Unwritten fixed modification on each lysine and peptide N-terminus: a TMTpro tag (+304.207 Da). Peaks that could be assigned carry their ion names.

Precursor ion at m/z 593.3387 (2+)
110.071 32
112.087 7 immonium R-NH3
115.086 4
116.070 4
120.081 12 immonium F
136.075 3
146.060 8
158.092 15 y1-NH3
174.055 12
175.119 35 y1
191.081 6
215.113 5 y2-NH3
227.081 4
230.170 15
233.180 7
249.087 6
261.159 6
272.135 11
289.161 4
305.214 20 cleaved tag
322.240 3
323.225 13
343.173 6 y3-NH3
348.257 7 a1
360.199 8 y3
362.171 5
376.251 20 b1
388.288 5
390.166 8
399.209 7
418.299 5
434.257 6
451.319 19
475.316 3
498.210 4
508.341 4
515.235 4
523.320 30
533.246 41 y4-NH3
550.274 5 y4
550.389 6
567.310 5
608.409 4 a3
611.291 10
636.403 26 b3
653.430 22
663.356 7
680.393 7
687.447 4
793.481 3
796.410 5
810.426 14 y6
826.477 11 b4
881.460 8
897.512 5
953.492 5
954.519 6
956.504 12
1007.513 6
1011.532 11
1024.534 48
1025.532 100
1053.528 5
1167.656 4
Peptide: ALFW(+3.99)QGR
Probability: 60%
Lower-ranked matches: ALW(+3.99)FQGR (15%)
The order of two neighbouring residues is in doubt.
Neutral mass: 1184.663 Da

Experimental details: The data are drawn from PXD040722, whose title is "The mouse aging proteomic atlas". The origin of the sample is Mus musculus. The proteins had been digested by trypsin. Instrument for these spectra: Orbitrap Fusion Lumos.